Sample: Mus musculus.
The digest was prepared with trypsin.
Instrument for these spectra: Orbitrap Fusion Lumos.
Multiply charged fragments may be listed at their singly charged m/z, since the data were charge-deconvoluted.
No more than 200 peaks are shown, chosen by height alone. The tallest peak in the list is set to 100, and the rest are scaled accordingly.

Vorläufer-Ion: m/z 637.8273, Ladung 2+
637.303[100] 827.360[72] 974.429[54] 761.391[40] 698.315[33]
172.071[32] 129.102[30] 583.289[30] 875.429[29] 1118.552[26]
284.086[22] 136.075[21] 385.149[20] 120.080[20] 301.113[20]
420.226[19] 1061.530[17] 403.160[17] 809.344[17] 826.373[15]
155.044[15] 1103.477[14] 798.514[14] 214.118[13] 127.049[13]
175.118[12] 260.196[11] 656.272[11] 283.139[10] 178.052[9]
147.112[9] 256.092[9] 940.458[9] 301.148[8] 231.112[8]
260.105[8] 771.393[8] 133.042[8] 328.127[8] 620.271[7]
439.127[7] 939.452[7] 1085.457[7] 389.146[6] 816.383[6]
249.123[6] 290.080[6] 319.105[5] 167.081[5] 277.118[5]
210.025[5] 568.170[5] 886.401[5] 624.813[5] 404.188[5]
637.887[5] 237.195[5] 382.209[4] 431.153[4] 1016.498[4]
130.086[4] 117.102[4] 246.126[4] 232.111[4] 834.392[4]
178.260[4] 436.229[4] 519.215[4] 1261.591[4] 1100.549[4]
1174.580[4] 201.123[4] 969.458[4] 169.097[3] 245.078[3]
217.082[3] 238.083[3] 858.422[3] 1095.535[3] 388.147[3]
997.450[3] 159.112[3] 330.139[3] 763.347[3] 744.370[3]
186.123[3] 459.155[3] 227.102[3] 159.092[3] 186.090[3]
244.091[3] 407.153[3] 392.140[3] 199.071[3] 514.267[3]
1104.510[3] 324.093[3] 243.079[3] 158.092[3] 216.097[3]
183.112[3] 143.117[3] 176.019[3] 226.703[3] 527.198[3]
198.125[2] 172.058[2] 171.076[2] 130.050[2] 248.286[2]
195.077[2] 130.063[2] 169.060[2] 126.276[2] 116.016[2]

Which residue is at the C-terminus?
Arginine, R.

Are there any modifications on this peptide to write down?
Yes, record carbamidomethylation on the N-terminus.

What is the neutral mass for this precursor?
1273.640 Da = 2 × (m/z − 1.00728).

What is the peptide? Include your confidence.
[+57.0215]-VGSVNPVENFR
Match probability: 85%

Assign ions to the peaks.
* 175.12 = y1 +R
* 436.23 = y3 +NF
* 761.39 = y6 +PVE
* 875.43 = y7 +N
* 1061.53 = y9 +SV
* 1118.55 = y10 +G
* 214.12 = b2 +[+57.0215]-VG
* 301.15 = b3 +S
* 514.27 = b5 +VN
* 1100.55 = b10
* 158.09 = y1-NH3
* 744.37 = y6-NH3
* 283.14 = b3-H2O
* 382.21 = b4-H2O
* 129.10 = a1
* 186.12 = a2
* 120.08 = immonium F

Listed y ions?
y1, y3, y6, y7, y9 and y10.

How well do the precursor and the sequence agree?
The expected m/z is 637.8280, making the error -1.1 ppm.

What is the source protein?
X-ray repair cross-complementing protein 5 (Xrcc5, P27641), residues 590 to 600.

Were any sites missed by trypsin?
No missed sites.